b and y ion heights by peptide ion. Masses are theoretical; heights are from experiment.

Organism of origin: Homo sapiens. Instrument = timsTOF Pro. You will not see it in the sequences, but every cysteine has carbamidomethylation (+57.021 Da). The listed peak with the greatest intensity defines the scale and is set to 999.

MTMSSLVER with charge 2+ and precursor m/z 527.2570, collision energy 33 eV
304.162	954	y2
603.346	942	y5
690.378	738	y6
821.419	965	y7
922.466	999	y8

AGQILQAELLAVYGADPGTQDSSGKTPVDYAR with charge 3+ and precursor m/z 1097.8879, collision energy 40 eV
483.293	466	b5
611.351	833	b6
682.388	583	b7
811.431	458	b8
821.415	641	y7
839.905	999	y16(2+)
897.419	658	y17(2+)
924.515	208	b9
932.937	433	y18(2+)
961.448	666	y19(2+)
1037.599	433	b10
1042.980	624	y20(2+)
1092.514	849	y21(2+)
1108.636	166	b11
1184.574	200	y23(2+)
1207.704	416	b12
1405.186	92	y27(2+)
1427.789	441	b14
1461.728	691	y28(2+)

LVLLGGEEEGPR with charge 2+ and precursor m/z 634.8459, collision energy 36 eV
326.244	345	b3
329.193	182	y3
458.236	250	y4
587.278	503	y5
716.321	238	y6
773.342	349	y7
830.364	999	y8
943.448	892	y9
1056.532	170	y10

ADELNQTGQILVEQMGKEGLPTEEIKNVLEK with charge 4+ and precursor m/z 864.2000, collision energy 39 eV
543.241	292	b5
650.361	999	y11(2+)
671.299	538	b6
772.347	607	b7
843.530	315	y7
863.983	761	y15(2+)
957.427	692	b9
958.014	799	y17(2+)
1192.641	622	y21(2+)

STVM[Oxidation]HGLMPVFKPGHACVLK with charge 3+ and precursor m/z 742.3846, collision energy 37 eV
260.197	999	y2
629.271	492	b6
676.879	842	y12(2+)
721.370	657	b13(2+)
742.399	578	y13(2+)
969.499	571	y17(2+)
970.448	514	b9
1019.033	514	y18(2+)

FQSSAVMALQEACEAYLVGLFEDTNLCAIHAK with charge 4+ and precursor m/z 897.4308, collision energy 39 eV
355.209	87	y3
363.166	536	b3
450.198	652	b4
539.330	485	y5
620.304	601	b6
699.361	478	y6
751.344	463	b7
766.382	478	y13(2+)
794.893	442	y14(2+)
812.445	449	y7
822.381	427	b8
844.427	536	y15(2+)
900.969	355	y16(2+)
926.488	80	y8
982.501	775	y17(2+)
1018.020	652	y18(2+)
1027.535	608	y9
1063.524	449	b10
1082.541	456	y19(2+)
1142.562	478	y10
1162.556	999	y20(2+)
1198.075	384	y21(2+)
1262.596	803	y22(2+)
1263.604	507	b12
1418.686	384	y25(2+)
1531.757	268	y13

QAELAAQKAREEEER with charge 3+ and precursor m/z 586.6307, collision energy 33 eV
304.162	804	y2
433.204	959	y3
459.717	861	y7(2+)
513.267	503	b5
523.765	106	y8(2+)
587.794	901	y9(2+)
623.313	366	y10(2+)
658.831	641	y11(2+)
715.373	999	y12(2+)
779.895	503	y13(2+)
815.413	625	y14(2+)

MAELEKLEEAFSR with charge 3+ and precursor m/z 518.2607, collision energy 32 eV
480.257	492	y4
574.254	492	b5
609.299	470	y5
611.327	999	y10(2+)
675.849	861	y11(2+)
711.367	789	y12(2+)
738.342	558	y6
851.426	630	y7
979.521	239	y8
1108.563	413	y9
1221.647	456	y10